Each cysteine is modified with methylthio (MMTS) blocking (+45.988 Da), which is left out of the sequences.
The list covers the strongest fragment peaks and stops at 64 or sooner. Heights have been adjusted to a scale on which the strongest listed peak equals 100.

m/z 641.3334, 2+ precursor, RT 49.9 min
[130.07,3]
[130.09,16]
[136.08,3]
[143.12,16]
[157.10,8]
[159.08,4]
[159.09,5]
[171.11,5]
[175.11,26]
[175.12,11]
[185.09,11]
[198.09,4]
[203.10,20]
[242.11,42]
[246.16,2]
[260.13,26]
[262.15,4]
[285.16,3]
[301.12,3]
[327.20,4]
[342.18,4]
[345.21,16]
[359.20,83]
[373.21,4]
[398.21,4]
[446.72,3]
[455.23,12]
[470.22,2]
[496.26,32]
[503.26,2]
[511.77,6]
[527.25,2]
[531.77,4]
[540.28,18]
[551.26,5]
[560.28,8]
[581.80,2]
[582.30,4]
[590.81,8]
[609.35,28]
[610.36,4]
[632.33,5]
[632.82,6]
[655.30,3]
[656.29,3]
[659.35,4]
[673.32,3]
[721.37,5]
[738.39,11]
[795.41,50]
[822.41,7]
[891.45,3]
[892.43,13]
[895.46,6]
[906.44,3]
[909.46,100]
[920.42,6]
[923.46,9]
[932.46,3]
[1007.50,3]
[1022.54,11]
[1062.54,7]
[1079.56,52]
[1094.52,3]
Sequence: TTGINGELHPSR
Estimated confidence: firm, 99%
Chemical formula: C53H88N18O19; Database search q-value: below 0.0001; Measured neutral mass: 1280.652 Da; Cleavage: one end was not made by the enzyme
Fragment annotation:
143.12: int. GI-CO
159.08: int. TG
171.11: int. GI
175.11: a2
175.12: y1
185.09: b2-H2O
203.10: b2
242.11: b3-H2O
260.13: b3
262.15: y2
285.16: int. GIN
301.12: int. NGE
342.18: y3-NH3
345.21: a4
359.20: y3
373.21: b4
398.21: y7++
446.72: y8-NH3++
455.23: y8++
470.22: b5-NH3
496.26: y4
503.26: y9-NH3++
511.77: y9++
527.25: b6-NH3
531.77: y10-NH3++
540.28: y10++
581.80: y11-H2O++
582.30: y11-NH3++
590.81: y11++
609.35: y5
632.33: p-H2O++
632.82: p-NH3++
655.30: b7-H2O
656.29: b7-NH3
673.32: b7
721.37: y6-NH3
738.39: y6
795.41: y7
891.45: y8-H2O
892.43: y8-NH3
895.46: a9
906.44: b9-NH3
909.46: y8
923.46: b9
1022.54: y9
1062.54: y10-NH3
1079.56: y10

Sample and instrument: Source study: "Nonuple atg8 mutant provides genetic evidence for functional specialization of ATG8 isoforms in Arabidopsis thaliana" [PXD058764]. The sample derives from Arabidopsis thaliana. The study tests whether the nine ATG8 isoforms of Arabidopsis thaliana have specialised functions, using a nonuple atg8 mutant complemented with single isoforms. Proximity labelling proteomics (TurboID fused to ATG8A or ATG8H, with TurboID alone as control) in seedlings under nitrogen starvation or control medium identifies isoform-specific interactors. Sample conditions: strain: Col-0; material: seedlings, 7-day-old; extract: streptavidin pull-down of biotinylated proteins, on-bead trypsin digest. Digested with trypsin. Instrument: Orbitrap Exploris 480; fragmentation: HCD.